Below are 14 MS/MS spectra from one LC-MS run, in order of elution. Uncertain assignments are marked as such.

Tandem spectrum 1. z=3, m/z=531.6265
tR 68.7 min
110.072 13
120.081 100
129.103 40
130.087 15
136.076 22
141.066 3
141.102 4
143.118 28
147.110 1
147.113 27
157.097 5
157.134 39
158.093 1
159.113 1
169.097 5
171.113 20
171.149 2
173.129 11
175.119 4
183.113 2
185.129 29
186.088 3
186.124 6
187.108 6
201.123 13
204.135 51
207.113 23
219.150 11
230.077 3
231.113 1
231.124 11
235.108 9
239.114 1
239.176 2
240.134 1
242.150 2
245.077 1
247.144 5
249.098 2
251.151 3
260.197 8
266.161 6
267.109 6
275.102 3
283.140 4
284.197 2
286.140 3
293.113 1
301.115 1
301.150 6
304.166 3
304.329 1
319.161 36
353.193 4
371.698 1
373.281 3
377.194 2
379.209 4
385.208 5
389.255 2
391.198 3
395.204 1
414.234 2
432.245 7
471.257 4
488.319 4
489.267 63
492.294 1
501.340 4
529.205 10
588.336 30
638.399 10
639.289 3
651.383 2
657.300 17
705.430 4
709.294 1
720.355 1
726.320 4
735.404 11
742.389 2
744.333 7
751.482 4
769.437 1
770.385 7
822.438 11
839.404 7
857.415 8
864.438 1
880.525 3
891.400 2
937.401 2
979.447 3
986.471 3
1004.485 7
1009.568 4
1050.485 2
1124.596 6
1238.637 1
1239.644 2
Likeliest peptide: LAVANDEELHQLLK [0.99]
Mods: none | Elemental formula: C70H117N19O23 | Theoretical neutral mass: 1591.8570 Da | Termini: one end was not made by the enzyme
Matched peaks:
  129.103 y1-18
  157.134 a2
  185.129 b2
  147.113 y1
  130.087 y1-17
  110.072 imm H
  638.399 y5
  260.197 y2
  1124.596 y9
  751.482 y6
  1009.568 y8
  501.340 y4
  373.281 y3
  880.525 y7
  284.197 b3
  1239.644 y10 iso1
  1238.637 y10

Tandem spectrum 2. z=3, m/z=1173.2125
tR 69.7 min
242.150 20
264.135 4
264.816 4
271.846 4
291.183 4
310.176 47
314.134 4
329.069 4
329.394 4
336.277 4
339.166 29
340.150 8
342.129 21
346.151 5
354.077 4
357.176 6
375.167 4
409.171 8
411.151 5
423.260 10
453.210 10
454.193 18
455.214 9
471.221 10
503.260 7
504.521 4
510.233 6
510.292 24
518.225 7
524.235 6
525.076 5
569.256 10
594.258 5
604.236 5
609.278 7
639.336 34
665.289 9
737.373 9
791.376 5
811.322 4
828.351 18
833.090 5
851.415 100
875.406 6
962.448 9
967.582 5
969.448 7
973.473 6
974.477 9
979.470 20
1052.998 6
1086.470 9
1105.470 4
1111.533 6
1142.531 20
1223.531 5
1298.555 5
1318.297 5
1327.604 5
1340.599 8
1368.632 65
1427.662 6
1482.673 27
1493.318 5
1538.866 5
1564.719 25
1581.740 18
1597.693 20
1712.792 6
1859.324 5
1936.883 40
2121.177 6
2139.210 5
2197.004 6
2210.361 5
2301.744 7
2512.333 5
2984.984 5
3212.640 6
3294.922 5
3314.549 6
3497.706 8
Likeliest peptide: no reliable match

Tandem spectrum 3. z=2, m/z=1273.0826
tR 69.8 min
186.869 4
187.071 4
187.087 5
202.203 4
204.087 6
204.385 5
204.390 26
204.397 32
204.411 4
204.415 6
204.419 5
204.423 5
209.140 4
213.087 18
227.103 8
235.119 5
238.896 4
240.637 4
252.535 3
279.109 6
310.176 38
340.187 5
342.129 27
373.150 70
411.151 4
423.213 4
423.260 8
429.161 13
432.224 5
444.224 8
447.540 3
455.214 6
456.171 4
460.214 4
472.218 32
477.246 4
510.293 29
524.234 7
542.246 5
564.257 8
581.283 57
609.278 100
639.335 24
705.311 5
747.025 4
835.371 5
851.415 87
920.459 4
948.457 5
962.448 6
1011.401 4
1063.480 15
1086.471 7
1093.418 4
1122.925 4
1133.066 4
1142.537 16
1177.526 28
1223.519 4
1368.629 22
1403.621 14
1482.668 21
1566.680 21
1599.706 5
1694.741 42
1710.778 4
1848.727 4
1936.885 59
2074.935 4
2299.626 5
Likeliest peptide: no confident match

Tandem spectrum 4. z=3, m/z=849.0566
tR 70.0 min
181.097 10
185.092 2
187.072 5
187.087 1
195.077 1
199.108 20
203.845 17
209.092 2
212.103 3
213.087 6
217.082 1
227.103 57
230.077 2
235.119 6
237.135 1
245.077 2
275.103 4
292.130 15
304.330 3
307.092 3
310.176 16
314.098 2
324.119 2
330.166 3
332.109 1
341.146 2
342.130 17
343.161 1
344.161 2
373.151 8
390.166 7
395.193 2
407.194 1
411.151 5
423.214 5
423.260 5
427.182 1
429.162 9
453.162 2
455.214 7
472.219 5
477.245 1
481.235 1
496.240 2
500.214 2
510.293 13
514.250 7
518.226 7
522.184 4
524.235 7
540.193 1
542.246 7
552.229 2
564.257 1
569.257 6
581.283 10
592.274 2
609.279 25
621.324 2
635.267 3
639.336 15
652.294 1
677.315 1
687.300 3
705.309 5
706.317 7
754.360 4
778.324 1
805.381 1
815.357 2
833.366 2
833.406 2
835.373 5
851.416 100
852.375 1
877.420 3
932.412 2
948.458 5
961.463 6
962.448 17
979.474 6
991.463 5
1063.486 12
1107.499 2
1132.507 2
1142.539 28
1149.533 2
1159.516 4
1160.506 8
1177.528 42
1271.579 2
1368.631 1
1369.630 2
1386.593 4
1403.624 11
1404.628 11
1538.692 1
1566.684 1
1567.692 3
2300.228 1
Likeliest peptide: unassigned

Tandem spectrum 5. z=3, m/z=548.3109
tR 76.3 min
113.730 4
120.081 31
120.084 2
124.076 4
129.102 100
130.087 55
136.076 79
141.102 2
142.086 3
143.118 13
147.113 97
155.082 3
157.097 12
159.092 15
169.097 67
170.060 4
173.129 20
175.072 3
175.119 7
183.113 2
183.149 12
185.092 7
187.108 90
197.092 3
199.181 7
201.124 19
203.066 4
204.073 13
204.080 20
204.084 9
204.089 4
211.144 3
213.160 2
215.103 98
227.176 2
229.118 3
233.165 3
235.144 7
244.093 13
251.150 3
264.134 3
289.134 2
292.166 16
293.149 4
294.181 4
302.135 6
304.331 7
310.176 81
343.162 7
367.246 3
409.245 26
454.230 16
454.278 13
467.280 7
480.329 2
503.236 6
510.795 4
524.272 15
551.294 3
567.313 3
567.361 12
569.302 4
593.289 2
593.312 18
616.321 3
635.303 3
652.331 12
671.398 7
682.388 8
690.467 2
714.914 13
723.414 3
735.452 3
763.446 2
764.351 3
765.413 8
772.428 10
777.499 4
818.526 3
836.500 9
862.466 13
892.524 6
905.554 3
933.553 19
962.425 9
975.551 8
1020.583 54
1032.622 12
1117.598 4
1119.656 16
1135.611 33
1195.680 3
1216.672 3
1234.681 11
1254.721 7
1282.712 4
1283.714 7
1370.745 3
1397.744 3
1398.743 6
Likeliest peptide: VDSPLRLPLQDVYK [0.99]
Mods: none | Elemental formula: C75H123N19O22 | Theoretical neutral mass: 1641.9090 Da | Termini: one end was not made by the enzyme
Matched peaks:
  129.102 y1-18
  215.103 b2
  147.113 y1
  187.108 a2
  310.176 y2
  136.076 imm Y
  130.087 y1-17
  409.245 y3
  292.166 y2-18
  1119.656 b10
  454.230 int PLQD
  524.272 y4
  714.914 y12^2
  862.466 y7
  454.278 int SPLR
  244.093 int QD
  183.149 int PL-28
  652.331 y5
  157.097 int SP-28
  1234.681 b11
  772.428 y13^2
  765.413 y6
  975.551 y8
  343.162 int QDV
  671.398 y11^2
  185.092 int SP
  302.135 b3
  293.149 y2-17
  203.066 int DS
  211.144 int PL
  367.246 int PLR
  175.072 int DS-28
  197.092 b2-18
  1216.672 b11-18
  635.303 y5-17
  480.329 int PLRL
  763.446 b7-18
  690.467 int PLRLPL

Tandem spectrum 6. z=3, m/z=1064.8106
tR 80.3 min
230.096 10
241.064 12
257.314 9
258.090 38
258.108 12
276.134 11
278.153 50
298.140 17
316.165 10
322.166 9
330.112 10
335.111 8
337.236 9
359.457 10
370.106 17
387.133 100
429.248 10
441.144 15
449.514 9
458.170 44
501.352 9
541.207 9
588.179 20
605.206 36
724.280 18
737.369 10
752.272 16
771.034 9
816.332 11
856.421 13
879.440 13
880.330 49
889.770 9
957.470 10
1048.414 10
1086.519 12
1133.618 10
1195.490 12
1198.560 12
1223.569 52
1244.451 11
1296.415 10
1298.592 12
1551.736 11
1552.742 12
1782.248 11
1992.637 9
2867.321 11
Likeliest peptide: C[+57.0215]PEAM[+15.9949]FQPSFLGMEASGIHETTYNSIMK [0.90]
Mods: carbamidomethylation on C1 and oxidation on M5 | Elemental formula: C138H210N34O45S4 | Theoretical neutral mass: 3191.4072 Da
Matched peaks:
  387.133 b3
  1223.569 y10
  278.153 y2
  880.330 b7
  458.170 b4
  258.090 b2
  605.206 b5
  724.280 a6
  298.140 int PEA
  752.272 b6
  856.421 y7
  1552.742 y14 iso1
  1086.519 y9
  1551.736 y14
  816.332 b7-64
  276.134 int FQ
  737.369 y6-18
  957.470 y8
  230.096 a2
  541.207 b5-64

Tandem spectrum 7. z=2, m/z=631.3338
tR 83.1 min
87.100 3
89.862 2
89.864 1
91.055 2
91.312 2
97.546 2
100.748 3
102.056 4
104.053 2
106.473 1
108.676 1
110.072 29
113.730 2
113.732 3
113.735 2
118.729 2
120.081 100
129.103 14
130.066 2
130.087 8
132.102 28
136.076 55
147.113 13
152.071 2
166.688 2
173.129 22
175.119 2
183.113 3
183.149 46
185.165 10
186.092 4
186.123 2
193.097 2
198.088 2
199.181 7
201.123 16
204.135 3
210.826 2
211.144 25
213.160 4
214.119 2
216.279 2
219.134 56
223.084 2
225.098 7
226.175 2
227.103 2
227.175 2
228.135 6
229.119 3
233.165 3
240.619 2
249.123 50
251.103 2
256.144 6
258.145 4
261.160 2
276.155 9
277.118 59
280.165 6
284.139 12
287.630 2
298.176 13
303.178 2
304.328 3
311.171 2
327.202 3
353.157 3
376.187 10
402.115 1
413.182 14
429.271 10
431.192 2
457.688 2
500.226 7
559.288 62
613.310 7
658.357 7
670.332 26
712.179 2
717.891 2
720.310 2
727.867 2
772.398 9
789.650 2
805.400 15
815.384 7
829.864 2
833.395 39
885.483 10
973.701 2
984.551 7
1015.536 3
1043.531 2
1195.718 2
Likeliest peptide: HSQFIGYPISL [0.99]
Mods: none | Elemental formula: C60H88N14O16 | Theoretical neutral mass: 1260.6503 Da | Termini: one end was not made by the enzyme
Matched peaks:
  120.081 imm F
  219.134 y2
  136.076 imm Y
  183.149 int PI-28
  833.395 b7
  110.072 imm H
  132.102 y1
  670.332 b6
  211.144 int PI
  201.123 y2-18
  805.400 a7
  298.176 int PIS
  429.271 y4
  815.384 b7-18
  613.310 b5
  500.226 b4
  225.098 b2
  280.165 int PIS-18
  353.157 b3
  1015.536 a9
  233.165 int FI-28
  1043.531 b9
  261.160 int FI

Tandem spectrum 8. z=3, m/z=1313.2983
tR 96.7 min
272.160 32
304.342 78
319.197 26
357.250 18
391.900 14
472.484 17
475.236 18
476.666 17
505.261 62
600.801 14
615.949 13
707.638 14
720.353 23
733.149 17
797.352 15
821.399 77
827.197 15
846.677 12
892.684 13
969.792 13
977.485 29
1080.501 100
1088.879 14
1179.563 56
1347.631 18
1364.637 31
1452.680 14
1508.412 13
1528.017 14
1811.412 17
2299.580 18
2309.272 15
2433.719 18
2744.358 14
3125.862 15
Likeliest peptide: LSAIYGGTYMLDKPIDEIVYDESGQVCGVTSQGETAK [0.90]
Mods: none | Elemental formula: C171H269N41O61S2 | Theoretical neutral mass: 3936.8649 Da
Matched peaks:
  1080.501 y11
  821.399 y8
  505.261 y5
  1179.563 y12
  272.160 b3
  1364.637 y14
  977.485 y10
  319.197 y3
  720.353 y7
  1347.631 y14-17

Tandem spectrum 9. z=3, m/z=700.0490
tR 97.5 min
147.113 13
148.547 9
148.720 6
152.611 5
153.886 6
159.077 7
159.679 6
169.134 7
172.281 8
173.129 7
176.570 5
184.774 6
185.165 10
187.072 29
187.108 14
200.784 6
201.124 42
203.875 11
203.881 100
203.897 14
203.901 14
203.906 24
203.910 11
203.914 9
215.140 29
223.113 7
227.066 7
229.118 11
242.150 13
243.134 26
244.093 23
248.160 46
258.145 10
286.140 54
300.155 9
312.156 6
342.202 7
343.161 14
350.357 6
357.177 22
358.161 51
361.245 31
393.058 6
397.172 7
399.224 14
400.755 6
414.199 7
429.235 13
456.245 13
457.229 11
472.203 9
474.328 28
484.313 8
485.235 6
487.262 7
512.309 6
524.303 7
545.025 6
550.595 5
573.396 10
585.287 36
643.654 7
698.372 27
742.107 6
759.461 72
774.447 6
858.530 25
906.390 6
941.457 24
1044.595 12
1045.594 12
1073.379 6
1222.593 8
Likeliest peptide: no confident match

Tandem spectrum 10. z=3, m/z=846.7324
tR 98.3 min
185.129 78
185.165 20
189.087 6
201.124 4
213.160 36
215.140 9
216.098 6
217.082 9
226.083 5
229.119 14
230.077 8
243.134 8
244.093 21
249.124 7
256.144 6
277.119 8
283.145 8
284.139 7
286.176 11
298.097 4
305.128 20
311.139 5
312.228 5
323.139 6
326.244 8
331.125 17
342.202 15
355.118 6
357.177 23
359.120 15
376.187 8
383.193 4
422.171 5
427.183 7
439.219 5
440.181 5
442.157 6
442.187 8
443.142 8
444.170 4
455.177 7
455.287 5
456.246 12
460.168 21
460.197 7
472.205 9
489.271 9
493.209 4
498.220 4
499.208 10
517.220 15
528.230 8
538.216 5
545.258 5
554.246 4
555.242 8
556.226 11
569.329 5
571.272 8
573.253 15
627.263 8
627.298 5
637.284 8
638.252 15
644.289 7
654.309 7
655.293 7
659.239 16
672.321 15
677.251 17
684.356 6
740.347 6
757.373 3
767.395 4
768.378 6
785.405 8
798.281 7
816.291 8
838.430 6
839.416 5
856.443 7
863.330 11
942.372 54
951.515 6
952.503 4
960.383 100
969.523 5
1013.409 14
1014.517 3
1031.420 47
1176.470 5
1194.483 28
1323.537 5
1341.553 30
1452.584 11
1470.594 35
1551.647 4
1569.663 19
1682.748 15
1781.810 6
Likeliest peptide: AITDNELVLVEFYAPWC[+57.0215]GH[+15.9949]C[+57.0215]K [0.75]; something unlisted [0.25]
Matched peaks:
  960.383 y7
  185.129 b2
  1031.420 y8
  213.160 int LV
  1470.594 y11
  1341.553 y10
  1194.483 y9
  357.177 int NEL
  460.168 int TDNE
  244.093 int NE
  185.165 int LV-28
  1569.663 y12
  331.125 int TDN
  677.251 y5
  1682.748 y13
  342.202 int ELV
  359.120 int DNE
  517.220 y4
  229.119 int VE
  456.246 int NELV
  1452.584 y11-18
  863.330 y6
  286.176 b3
  499.208 y4-18
  215.140 int IT
  217.082 int TD
  472.205 int DNEL
  489.271 int LVEF
  243.134 int EL
  277.119 int EF
  442.187 y3-18
  326.244 int LVL
  627.263 b6-17
  283.145 int FY-28
  376.187 int VEF
  230.077 int DN
  284.139 int PW
  249.124 int EF-28
  856.443 b8
  644.289 b6
  460.197 y3
  256.144 int PW-28
  216.098 int NE-28
  189.087 int TD-28
  1781.810 y14
  951.515 b9-18
  838.430 b8-18
  740.347 b7-17
  422.171 int EFY-18
  226.083 int NE-18
  839.416 b8-17
  440.181 int EFY
  312.228 int VLV
  311.139 int FY
  455.287 int ELVL
  969.523 b9
  952.503 b9-17
  1551.647 y12-18
  498.220 b5-17
  201.124 int VE-28
  444.170 int PWC[+57.0215]
  383.193 b4-18
  757.373 b7

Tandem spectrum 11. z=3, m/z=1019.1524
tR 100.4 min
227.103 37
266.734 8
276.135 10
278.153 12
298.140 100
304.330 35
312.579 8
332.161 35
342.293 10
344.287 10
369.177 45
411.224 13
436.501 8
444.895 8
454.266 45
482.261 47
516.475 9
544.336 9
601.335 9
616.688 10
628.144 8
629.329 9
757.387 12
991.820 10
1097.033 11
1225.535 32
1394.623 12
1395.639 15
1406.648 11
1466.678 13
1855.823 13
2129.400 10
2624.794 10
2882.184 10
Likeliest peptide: APEALFQPSFLGMEAAGIHETCYNSIMK [0.90]
Mods: none | Elemental formula: C136H207N33O41S3 | Theoretical neutral mass: 3054.4289 Da
Matched peaks:
  298.140 b3
  482.261 b5
  454.266 a5
  369.177 b4
  227.103 int PE
  332.161 int PSF
  1225.535 y10
  1395.639 y12
  411.224 int PEAL
  1466.678 y13
  278.153 y2
  757.387 b7
  276.135 int FQ
  601.335 a6
  629.329 b6

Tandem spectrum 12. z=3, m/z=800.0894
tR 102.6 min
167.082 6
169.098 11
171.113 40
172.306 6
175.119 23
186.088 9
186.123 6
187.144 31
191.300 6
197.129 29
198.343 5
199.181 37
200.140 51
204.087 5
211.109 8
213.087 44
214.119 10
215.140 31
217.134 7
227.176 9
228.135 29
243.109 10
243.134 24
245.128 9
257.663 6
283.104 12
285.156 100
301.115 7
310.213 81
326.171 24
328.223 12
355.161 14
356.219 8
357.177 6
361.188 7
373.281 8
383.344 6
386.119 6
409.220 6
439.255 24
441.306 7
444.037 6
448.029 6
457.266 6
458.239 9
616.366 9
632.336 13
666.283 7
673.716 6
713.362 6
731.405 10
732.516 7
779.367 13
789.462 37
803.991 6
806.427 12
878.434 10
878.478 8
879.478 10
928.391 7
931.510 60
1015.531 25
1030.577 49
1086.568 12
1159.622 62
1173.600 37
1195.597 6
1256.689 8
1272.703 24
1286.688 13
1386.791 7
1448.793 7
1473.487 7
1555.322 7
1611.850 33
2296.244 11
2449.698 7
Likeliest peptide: AVNLGQGFPDLLSAHFVSEALGR [0.75]; something unlisted [0.25]
Matched peaks:
  285.156 b3
  171.113 b2
  1173.600 y11
  1611.850 y15
  1015.531 y9
  439.255 int PDLL
  326.171 int PDL
  175.119 y1
  1286.688 y12
  632.336 y6
  806.427 y15^2
  1086.568 y10
  731.405 y7
  243.109 int GQG
  878.478 y8
  409.220 int LSAH

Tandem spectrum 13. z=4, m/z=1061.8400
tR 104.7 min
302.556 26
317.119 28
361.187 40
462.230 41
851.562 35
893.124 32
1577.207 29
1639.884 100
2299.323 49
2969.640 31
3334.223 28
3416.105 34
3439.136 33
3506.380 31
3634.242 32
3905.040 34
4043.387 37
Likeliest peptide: NVFIIGATNRPDIIDPAILRPGRLDQLIYIPLPDEASR at M+2 [0.40]; NVFIIGATNRPDIIDPAILRPGRLDQ[+0.9840]LIYIPLPDEASR at M+1 [0.15]; NVFIIGATN[+0.9840]RPDIIDPAILRPGRLDQLIYIPLPDEASR at M+1 [0.05]; something unlisted [0.40]
Matched peaks under the best match:
  1639.884 b15
  462.230 y4
  361.187 b3
  2969.640 b27

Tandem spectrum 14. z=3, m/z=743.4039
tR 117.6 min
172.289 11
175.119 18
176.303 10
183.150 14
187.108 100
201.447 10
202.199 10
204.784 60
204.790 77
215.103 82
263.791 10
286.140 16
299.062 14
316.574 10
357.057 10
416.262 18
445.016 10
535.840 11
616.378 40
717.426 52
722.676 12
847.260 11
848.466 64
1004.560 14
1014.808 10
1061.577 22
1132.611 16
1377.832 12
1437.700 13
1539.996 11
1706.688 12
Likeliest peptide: DVAPLSLGIETAGGVMTSLIQR [0.90]
Mods: none | Elemental formula: C96H166N26O32S | Theoretical neutral mass: 2227.1882 Da | Termini: one end was not made by the enzyme
Matched peaks:
  187.108 a2
  215.103 b2
  848.466 y7
  717.426 y6
  616.378 y5
  1061.577 y10
  175.119 y1
  416.262 y3
  286.140 b3
  1132.611 y11
  1004.560 y9

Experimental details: Digestion was done with trypsin. Measurements were performed with Q Exactive as the instrument.